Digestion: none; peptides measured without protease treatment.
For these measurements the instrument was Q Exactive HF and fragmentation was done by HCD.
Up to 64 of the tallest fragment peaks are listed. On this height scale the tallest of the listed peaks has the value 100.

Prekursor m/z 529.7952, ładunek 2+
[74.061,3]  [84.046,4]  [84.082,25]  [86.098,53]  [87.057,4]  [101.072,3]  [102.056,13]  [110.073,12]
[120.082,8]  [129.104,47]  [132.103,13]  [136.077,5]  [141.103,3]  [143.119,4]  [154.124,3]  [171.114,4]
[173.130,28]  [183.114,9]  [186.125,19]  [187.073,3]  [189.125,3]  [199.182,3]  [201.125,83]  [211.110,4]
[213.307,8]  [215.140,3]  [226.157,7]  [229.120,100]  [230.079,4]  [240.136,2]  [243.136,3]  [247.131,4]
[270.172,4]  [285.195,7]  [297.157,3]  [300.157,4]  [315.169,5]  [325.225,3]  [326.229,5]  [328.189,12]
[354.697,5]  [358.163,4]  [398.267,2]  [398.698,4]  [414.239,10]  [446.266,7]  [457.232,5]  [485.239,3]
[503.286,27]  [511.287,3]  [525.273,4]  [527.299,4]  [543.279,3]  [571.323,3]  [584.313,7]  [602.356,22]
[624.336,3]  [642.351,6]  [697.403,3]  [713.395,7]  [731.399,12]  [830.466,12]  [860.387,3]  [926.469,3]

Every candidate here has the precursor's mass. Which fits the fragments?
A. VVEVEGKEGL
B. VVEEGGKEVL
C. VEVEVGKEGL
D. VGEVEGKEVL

C

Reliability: high, 99%
Ion assignments:
84.046 Imm-E-H2O
84.082 Imm-K-NH3
86.098 Imm-L/I
102.056 Imm-E
132.103 y1
171.114 y2-H2O
186.125 internal GK
187.073 internal EG
189.125 y2
201.125 a2
211.110 b2-H2O
229.120 b2
285.195 internal VGK
297.157 internal GKE-H2O
300.157 y3-H2O
315.169 internal GKE
328.189 b3
358.163 internal EVE
414.239 internal EVGK
446.266 y4
457.232 b4
503.286 y5
602.356 y6
713.395 y7-H2O
731.399 y7
830.466 y8